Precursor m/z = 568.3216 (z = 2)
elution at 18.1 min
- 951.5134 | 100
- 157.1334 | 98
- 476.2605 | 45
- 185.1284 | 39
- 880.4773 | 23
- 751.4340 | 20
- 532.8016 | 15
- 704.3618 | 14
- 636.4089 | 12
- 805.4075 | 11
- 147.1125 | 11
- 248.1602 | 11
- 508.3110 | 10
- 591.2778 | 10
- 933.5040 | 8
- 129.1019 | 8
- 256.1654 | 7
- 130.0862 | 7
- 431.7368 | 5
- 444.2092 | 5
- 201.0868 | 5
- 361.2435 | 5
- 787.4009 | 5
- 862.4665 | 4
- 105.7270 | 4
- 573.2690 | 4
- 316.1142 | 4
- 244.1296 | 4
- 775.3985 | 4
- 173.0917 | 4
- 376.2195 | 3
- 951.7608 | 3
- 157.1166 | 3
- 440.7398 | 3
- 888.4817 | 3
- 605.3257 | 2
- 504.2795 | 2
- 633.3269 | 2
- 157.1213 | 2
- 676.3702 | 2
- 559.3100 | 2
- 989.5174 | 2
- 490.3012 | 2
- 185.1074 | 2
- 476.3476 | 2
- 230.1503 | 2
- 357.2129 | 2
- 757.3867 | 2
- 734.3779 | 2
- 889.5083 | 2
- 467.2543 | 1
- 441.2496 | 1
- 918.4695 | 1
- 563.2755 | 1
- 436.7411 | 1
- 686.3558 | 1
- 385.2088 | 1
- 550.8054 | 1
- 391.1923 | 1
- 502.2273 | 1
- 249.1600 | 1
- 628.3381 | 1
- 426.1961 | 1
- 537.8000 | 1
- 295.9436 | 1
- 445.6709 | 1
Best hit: AIAEDKFLTK (99%)
Modifications: none; Elemental formula: C52H86N12O16; Calculated monoisotopic mass: 1134.6285 Da; Error: +0.2 ppm; Matched intensity: 84%; Bonds covered: 9 of 9; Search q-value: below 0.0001; From protein: ATP-grasp domain-containing protein (Amuc_0730, B2UQ32); Position in protein: 115-124; Taxon: Akkermansia muciniphila; Order taken from the database: none
Peak identities: 951.5134 y_8+; 157.1334 a_2+; 476.2605 y_8++; 185.1284 b_2+; 880.4773 y_7+; 751.4340 y_6+; 532.8016 y_9++; 636.4089 y_5+; 147.1125 y_1+; 248.1602 y_2+; 508.3110 y_4+; 933.5040 y_8-H2O+; 129.1019 y_1-H2O+; 256.1654 b_3+; 130.0862 y_1-NH3+; 431.7368 y_7-H2O++; 444.2092 int(AEDK); 201.0868 int(AE); 361.2435 y_3+; 862.4665 y_7-H2O+; 316.1142 int(AED); 244.1296 int(DK); 775.3985 b_7+; 173.0917 int(AE-CO); 376.2195 y_6++; 440.7398 y_7++; 888.4817 b_8+; 504.2795 int(DKFL); 559.3100 precursor-H2O++; 490.3012 y_4-H2O+; 230.1503 y_2-H2O+; 357.2129 a_4+; 757.3867 b_7-H2O+; 467.2543 y_8-H2O++; 385.2088 b_4+

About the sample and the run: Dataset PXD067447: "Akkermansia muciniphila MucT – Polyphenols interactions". organism=Akkermansia muciniphila ATCC BAA-835. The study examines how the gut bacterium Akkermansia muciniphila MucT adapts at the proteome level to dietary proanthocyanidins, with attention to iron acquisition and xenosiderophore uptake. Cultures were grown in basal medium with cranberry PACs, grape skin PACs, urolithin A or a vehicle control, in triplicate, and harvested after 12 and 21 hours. Digestion was done with trypsin. Precursors were fragmented using HCD; instrument: Orbitrap Exploris 480.